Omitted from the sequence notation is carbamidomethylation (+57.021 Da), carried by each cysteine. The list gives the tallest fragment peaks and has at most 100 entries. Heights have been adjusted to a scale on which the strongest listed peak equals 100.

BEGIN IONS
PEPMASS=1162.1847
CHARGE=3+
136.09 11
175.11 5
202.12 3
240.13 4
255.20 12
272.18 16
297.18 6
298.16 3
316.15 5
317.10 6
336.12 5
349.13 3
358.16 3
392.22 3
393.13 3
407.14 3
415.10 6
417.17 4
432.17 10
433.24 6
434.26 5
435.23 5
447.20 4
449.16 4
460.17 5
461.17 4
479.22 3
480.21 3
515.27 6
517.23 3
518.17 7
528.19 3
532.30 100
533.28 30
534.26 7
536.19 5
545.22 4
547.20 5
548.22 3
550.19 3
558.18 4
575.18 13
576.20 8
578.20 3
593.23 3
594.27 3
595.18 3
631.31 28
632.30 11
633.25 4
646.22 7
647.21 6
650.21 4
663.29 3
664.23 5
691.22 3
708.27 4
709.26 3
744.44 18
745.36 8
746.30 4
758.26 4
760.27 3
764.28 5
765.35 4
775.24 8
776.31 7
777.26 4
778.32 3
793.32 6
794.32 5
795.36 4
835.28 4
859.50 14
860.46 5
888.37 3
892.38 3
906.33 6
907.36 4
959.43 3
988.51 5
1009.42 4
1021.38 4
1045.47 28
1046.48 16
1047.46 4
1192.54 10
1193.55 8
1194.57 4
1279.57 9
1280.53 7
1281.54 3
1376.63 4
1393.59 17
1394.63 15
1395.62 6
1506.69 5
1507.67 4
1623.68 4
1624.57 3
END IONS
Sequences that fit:
1) EQGYDAEIDSYLDSNDYINSFGEDIVPYPR (99%)
Mass error: +1.6 ppm | Share of listed intensity explained: 62% | Bonds covered: 18 of 29 | Protein: Phycobilisome linker polypeptide (Tery_0985, Q117F9) | Position in protein: 122-151 | Residues the ladder does not order: E1-D5, S10-Y17
Interpreted peaks:
- 532.30: y_4
- 533.28: y_4 iso1
- 1045.47: y_9
- 631.31: y_5
- 744.44: y_6
- 1393.59: y_12
- 272.18: y_2
- 1394.63: y_12 iso1
- 859.50: y_7
- 575.18: b_5-H2O
- 255.20: y_2-NH3
- 632.30: y_5 iso1
- 136.09: Imm-Y
- 1192.54: y_10
- 1279.57: y_11
- 1193.55: y_10 iso1
- 745.36: y_6 iso1
- 775.24: b_7-H2O
- 646.22: b_6-H2O
- 1280.53: y_11 iso1
- 793.32: b_7
- 515.27: y_4-NH3
- 906.33: b_8
- 860.46: y_7 iso1
- 460.17: b_4-H2O
- 435.23: y_3
- 316.15: y_5++
- 1506.69: y_13
- 175.11: y_1
- 664.23: b_6
- 988.51: y_8
- 1507.67: y_13 iso1
- 1376.63: y_12-NH3
- 417.17: y_3-H2O
- 1021.38: b_9
- 888.37: b_8-H2O
- 593.23: b_5

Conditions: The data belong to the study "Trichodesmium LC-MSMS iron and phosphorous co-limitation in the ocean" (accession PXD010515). Source species: Trichodesmium erythraeum IMS101. Recorded for this sample: strain: IMS101. Protease for the digest: trypsin. MS instrument: Orbitrap Fusion. Low-resolution MS/MS; allow 0.5 m/z on fragment masses.